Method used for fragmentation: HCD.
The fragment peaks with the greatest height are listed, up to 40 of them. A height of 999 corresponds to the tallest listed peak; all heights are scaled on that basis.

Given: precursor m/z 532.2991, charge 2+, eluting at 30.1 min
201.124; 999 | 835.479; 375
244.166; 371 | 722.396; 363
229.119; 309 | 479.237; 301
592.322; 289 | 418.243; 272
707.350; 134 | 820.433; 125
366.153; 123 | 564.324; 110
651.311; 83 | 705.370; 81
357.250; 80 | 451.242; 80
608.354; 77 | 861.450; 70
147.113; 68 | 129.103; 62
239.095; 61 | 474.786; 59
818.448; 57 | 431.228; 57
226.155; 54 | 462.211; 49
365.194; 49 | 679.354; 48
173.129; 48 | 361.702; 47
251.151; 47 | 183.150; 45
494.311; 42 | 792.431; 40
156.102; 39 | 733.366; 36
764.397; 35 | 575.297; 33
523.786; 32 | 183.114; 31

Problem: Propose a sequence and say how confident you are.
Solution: DIINNHLPK (99%)

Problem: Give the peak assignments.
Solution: 147.113 = y1, 244.166 = y2, 357.250 = y3, 494.311 = y4, 608.354 = y5, 722.396 = y6, 361.702 = y6++, 835.479 = y7, 418.243 = y7++, 474.786 = y8++, 229.119 = b2, 707.350 = b6, 820.433 = b7, 129.103 = y1-H2O, 226.155 = y2-H2O, 705.370 = y6-NH3, 818.448 = y7-NH3, 201.124 = a2, 679.354 = a6, 523.786 = parent-NH3++, 251.151 = int HL, 365.194 = int NHL, 366.153 = int NNH, 479.237 = int INNH

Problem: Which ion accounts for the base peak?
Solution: m/z 201.124 corresponds to a2, i.e. the first 2 residues (DI), charge 1+, minus CO.

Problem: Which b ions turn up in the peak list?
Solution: b2, b6 and b7.